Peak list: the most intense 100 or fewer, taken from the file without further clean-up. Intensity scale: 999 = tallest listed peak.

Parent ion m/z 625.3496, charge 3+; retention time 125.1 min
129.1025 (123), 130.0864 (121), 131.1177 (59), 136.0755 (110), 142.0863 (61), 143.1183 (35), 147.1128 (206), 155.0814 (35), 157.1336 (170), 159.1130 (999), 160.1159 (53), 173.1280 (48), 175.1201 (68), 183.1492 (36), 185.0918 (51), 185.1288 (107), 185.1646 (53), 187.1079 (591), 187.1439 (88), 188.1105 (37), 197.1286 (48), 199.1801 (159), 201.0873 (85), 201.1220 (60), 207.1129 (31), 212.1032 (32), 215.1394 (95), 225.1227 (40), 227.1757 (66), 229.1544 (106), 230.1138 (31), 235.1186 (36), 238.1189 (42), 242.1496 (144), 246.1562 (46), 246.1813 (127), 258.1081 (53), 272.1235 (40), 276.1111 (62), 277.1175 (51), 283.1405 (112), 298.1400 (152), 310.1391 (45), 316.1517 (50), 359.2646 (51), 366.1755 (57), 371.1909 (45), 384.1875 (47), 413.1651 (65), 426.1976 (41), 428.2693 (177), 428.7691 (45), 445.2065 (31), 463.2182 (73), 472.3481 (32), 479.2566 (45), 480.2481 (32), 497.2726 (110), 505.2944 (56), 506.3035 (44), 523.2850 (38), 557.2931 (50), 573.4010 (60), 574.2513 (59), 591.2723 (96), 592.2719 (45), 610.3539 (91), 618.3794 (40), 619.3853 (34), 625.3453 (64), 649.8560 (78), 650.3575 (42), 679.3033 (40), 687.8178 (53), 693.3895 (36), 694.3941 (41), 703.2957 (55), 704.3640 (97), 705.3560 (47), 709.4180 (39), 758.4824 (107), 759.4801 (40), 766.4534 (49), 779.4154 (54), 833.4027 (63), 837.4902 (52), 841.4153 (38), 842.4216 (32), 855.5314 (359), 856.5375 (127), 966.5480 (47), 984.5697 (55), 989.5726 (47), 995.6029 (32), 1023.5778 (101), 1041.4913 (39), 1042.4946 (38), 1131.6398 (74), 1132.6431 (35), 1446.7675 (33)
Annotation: 147.1128 is y1, 246.1813 is y2, 359.2646 is y3, 472.3481 is y4, 573.4010 is y5, 758.4824 is y7, 855.5314 is y8, 428.2693 is y8^2, 984.5697 is y9, 1131.6398 is y10, 1446.7675 is y12, 187.1079 is b2, 557.2931 is b5, 129.1025 is y1-H2O, 130.0864 is y1-NH3, 229.1544 is y2-NH3, 966.5480 is y9-H2O, 779.4154 is y13-NH3^2, 159.1130 is a2, 625.3453 is precursor^3, 155.0814 is int(PG), 187.1439 is int(TL-CO), 197.1286 is int(TL-H2O), 199.1801 is int(LI-CO), 212.1032 is int(QT-H2O), 215.1394 is int(TL), 227.1757 is int(LI), 230.1138 is int(QT), 242.1496 is int(LQ), 258.1081 is int(QE), 277.1175 is int(FE), 283.1405 is int(PGQ), 298.1400 is int(EK[+58.0055]-H2O), 316.1517 is int(EK[+58.0055]), 371.1909 is int(LQE), 384.1875 is int(PGQT), 445.2065 is int(EK[+58.0055]F-H2O), 463.2182 is int(EK[+58.0055]F), 497.2726 is int(PGQTL), 610.3539 is int(PGQTLI), 160.1159 is a2 iso1, 188.1105 is b2 iso1, 428.7691 is y8^2 iso1, 759.4801 is y7 iso1, 856.5375 is y8 iso1, 1132.6431 is y10 iso1
Matches:
#1 SVLQEK[+58.0055]FEPGQTLIVK 75%

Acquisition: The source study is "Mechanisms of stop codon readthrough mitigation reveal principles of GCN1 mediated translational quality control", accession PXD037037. The study's record names Caenorhabditis elegans and Homo sapiens. The peptides result from digestion with trypsin. Mass spectrometer Q Exactive HF, fragmentation HCD.